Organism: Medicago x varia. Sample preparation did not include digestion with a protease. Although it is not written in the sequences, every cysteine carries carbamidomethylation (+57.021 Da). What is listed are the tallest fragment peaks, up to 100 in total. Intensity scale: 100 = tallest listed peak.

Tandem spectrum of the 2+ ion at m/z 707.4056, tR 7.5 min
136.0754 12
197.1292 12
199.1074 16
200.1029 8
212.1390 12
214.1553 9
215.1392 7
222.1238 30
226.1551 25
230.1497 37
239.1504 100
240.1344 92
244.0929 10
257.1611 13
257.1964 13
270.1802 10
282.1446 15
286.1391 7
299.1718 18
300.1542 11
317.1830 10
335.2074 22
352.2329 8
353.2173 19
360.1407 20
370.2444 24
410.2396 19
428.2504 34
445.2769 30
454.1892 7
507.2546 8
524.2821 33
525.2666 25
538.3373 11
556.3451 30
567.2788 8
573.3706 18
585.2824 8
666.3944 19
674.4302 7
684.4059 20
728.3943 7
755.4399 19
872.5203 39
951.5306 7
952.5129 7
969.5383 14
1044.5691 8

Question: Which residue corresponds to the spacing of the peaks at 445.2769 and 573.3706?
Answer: Observed 128.0937, residue mass 128.0950, matched to lysine (K).

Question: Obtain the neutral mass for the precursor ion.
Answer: 1412.797 Da = 2 × (m/z − 1.00728).

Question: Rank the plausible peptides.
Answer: QKLGDPTTKKQAV (confidence 99%)

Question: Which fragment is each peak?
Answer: 199.1074 is int. PT | 200.1029 is int. QA | 212.1390 is int. TK-H2O | 230.1497 is int. TK | 239.1504 is b2-H2O | 240.1344 is b2-NH3 | 257.1611 is b2 | 257.1964 is int. KK | 286.1391 is int. LGD | 299.1718 is y3-H2O | 300.1542 is y3-NH3 | 317.1830 is y3 | 352.2329 is b3-H2O | 353.2173 is b3-NH3 | 370.2444 is b3 | 410.2396 is b4-NH3 | 428.2504 is y4-NH3 | 445.2769 is y4 | 524.2821 is b5-H2O | 525.2666 is b5-NH3 | 556.3451 is y5-NH3 | 573.3706 is y5 | 684.4059 is int. PTTKKQ | 872.5203 is y8 | 951.5306 is b9-H2O | 952.5129 is b9-NH3 | 969.5383 is b9 | 1044.5691 is y10

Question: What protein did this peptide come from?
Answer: Photosystem II CP47 reaction center protein (psbB, A0A109RTM3, Medicago sativa), residues 496 to 508.